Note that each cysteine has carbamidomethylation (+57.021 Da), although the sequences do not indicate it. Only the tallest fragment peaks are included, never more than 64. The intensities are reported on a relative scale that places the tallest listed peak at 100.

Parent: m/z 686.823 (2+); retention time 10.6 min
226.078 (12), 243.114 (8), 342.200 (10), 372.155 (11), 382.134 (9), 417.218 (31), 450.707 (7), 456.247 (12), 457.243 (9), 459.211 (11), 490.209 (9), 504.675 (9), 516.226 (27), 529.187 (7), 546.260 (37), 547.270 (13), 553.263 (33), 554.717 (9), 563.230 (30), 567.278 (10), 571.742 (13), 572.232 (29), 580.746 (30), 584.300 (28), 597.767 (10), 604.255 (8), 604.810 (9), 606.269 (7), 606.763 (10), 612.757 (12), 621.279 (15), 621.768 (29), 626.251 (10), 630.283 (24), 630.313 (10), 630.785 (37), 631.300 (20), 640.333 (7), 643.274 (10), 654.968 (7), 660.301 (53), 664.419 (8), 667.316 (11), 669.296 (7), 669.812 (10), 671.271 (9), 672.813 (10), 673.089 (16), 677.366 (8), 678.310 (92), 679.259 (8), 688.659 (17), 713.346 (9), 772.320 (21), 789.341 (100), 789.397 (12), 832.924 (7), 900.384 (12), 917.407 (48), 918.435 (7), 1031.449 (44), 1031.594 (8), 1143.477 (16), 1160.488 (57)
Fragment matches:
- y3 +QNR, 417.218
- y4 +E, 546.260
- y5 +N, 660.301
- y6 +E, 789.341
- y7 +Q, 917.407
- y7²⁺, 459.211
- y8 +N, 1031.449
- y8²⁺, 516.226
- y9 +E, 1160.488
- y9²⁺, 580.746
- y10²⁺ +V, 630.283
- b3 +IVE, 342.200
- b4 +N, 456.247
- b5 +Q, 584.300
- b6 +E, 713.346
- y5-NH3, 643.274
- y6-NH3, 772.320
- y7-NH3, 900.384
- y9-NH3, 1143.477
- y9-H2O²⁺, 571.742
- y9-NH3²⁺, 572.232
- y10-H2O²⁺, 621.279
- y10-NH3²⁺, 621.768
- b5-NH3, 567.278
- prec-NH3²⁺, 678.310
Hits:
* IVENQENEQNR	confident
PTMs: none
Molecular formula: C54H89N19O23
Calculated mass: 1371.6379 Da
Cleavages seen: 8 of 10
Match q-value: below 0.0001
Observed mass: 1371.631 Da
Residues whose order the peaks leave open: Q9-R11

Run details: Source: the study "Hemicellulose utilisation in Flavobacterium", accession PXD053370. Sample species: Flavobacterium sp. F52. Recorded for this sample: strain: DSM2064 (UW101); material: whole cells; medium: minimal A medium with glucose. For digestion, trypsin was used. The instrument in this experiment was Orbitrap Fusion.